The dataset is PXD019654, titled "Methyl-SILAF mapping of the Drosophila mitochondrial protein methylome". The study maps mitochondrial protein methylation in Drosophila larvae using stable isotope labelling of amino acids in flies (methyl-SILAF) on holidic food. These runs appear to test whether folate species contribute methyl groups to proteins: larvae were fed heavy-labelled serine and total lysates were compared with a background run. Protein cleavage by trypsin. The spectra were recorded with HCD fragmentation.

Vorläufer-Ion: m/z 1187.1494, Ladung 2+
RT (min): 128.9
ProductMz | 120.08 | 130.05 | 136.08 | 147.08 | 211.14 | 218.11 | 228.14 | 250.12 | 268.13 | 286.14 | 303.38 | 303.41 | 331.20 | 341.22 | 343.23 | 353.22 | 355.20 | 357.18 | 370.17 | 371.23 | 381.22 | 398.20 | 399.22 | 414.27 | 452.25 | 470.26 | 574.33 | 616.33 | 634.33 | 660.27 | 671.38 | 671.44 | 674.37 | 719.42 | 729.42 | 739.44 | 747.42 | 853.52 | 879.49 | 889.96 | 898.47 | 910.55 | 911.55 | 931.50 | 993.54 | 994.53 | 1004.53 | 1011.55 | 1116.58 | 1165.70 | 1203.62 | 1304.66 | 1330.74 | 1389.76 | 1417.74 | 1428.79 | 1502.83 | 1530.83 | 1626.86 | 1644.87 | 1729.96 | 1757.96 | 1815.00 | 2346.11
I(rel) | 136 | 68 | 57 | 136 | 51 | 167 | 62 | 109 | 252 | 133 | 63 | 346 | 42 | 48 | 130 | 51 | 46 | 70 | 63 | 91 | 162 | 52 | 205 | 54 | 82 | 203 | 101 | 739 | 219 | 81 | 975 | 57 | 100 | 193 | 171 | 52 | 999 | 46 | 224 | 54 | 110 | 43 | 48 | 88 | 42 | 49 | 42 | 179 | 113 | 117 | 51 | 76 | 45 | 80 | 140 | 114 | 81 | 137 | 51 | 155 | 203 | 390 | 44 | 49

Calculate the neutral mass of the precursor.
2372.284 Da, calculated as (m/z − 1.00728) × 2.

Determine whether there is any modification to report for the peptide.
No, there is none to report.

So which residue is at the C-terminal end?
Glutamine (Q)

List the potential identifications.
SRGVAYLPSGQSTLLNLPSTIAQ, probability 99%

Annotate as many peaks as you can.
- y1-NH3, 130.05
- immonium Y, 136.08
- y1, 147.08
- int. LP, 211.14
- y2, 218.11
- int. LN, 228.14
- int. PST-H2O, 268.13
- int. PST, 286.14
- y3, 331.20
- int. LLN, 341.22
- int. LPSG, 355.20
- int. PSGQ, 370.17
- int. LPST, 399.22
- int. PSTIA, 470.26
- y6, 616.33
- b6, 634.33
- a7, 719.42
- y7, 729.42
- b7, 747.42
- b17(2+), 879.49
- b9, 931.50
- b11, 1116.58
- b12, 1203.62
- b13, 1304.66
- a14, 1389.76
- b14, 1417.74
- b15, 1530.83
- y16, 1626.86
- b16, 1644.87
- a17, 1729.96
- b17, 1757.96

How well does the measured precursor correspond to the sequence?
Since the calculated m/z is 1187.1423, the error works out to +6.0 ppm.

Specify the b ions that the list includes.
b6, b7, b9, b11, b12, b13, b14, b15, b16 and b17.